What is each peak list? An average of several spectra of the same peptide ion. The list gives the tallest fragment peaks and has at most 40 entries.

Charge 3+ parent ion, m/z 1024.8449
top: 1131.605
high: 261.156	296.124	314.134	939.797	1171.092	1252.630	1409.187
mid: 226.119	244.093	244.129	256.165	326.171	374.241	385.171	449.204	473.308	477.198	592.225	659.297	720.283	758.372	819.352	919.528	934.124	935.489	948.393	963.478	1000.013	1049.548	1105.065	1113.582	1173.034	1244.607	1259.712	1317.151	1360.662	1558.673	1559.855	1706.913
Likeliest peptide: LAAPSEYN[Deamidated]QVEYFSNVKPDLFADVINK (near certain)
Chemical formula: C141H210N32O45
Share of listed intensity explained: 88%
Bond coverage: 18 of 26
Annotation: 244.093 N[Deamidated]Q internal | 244.129 y2-17 | 256.165 b3 | 261.156 y2 | 296.124 PSE-18 internal | 314.134 PSE internal | 326.171 PDL internal | 374.241 y3 | 385.171 APSE internal | 473.308 y4 | 477.198 PSEY internal | 592.225 PSEYN[Deamidated] internal | 659.297 PDLFAD internal | 720.283 PSEYN[Deamidated]Q internal | 919.528 y8 | 935.489 y16^2 | 939.797 y24^3 | 963.478 y25^3 | 1000.013 y17^2 | 1049.548 y18^2 | 1105.065 y19-17^2 | 1113.582 y19^2 | 1131.605 y10 | 1171.092 y20^2 | 1252.630 y21^2 | 1259.712 y11 | 1317.151 y22^2 | 1360.662 y23^2 | 1409.187 y24^2 | 1559.855 y14 | 1706.913 y15

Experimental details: The origin of the sample is Escherichia coli. Fragmented using HCD.